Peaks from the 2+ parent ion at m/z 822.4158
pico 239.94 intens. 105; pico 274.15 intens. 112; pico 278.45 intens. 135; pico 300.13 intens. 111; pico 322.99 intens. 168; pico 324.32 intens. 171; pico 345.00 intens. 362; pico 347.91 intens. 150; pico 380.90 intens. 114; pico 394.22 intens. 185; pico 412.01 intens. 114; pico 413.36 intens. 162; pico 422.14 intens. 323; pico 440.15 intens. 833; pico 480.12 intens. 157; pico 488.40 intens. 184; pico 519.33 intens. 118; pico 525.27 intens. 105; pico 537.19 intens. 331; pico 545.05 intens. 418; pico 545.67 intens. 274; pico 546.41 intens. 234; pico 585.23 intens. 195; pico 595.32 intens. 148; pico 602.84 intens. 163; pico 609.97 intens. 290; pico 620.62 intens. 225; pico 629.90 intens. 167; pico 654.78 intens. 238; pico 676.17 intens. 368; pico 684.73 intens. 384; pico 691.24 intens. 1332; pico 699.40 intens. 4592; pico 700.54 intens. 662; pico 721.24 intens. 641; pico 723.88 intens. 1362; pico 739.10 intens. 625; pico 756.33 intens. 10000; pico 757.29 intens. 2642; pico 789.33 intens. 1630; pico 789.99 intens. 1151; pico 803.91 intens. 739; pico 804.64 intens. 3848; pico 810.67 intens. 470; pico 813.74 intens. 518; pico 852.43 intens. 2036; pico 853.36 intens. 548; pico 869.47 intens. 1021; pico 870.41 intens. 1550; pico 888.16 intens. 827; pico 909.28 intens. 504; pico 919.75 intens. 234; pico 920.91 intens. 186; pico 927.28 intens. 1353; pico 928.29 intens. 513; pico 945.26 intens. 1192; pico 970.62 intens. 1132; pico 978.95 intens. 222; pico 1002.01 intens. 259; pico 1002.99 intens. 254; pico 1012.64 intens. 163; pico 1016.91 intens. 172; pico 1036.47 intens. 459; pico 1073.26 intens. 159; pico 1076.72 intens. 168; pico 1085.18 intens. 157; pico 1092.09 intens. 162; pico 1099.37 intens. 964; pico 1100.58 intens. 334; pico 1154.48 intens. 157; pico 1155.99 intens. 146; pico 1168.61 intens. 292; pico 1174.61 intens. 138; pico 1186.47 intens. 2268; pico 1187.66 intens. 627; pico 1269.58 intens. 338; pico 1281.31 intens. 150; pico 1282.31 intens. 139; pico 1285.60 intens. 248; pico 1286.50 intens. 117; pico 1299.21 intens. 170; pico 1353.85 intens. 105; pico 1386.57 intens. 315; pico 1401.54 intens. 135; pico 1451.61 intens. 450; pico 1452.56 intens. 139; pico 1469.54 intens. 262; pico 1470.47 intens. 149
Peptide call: EQTVSETLGPGGE[Methyl]AVR
Probability: 0.90
Other contenders: -
Chemical formula: C68H114N20O27
Error: +0.5 ppm
Share of listed intensity explained: 55%
Cleavages seen: 9 of 15
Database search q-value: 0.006
From protein: Protein FAM83H (FAM83H, Q6ZRV2)
Protein positions: 712-727
Organism: Homo sapiens
Measured neutral mass: 1642.817 Da
Order not fixed by the main ion series: E1-Q2, S5-E6, P10-E13, A14-V15
Peak annotations:
- 345.00: y3
- 440.15: b4-H2O
- 699.40: y7
- 700.54: y7 iso1
- 756.33: y8
- 852.43: y9-NH3
- 853.36: y9-NH3 iso1
- 869.47: y9
- 870.41: b8-H2O
- 888.16: b8
- 927.28: b9-H2O
- 945.26: b9
- 970.62: y10
- 1099.37: y11 or b11
- 1168.61: y12-H2O
- 1186.47: y12
- 1187.66: y12 iso1
- 1285.60: y13
- 1286.50: y13 iso1
- 1386.57: y14
- 1451.61: b15-H2O
- 1469.54: b15
- 1470.47: b15 iso1

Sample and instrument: Sample origin: Homo sapiens. Proteolysis: trypsin. Low-resolution MS/MS; allow 0.5 m/z on fragment masses.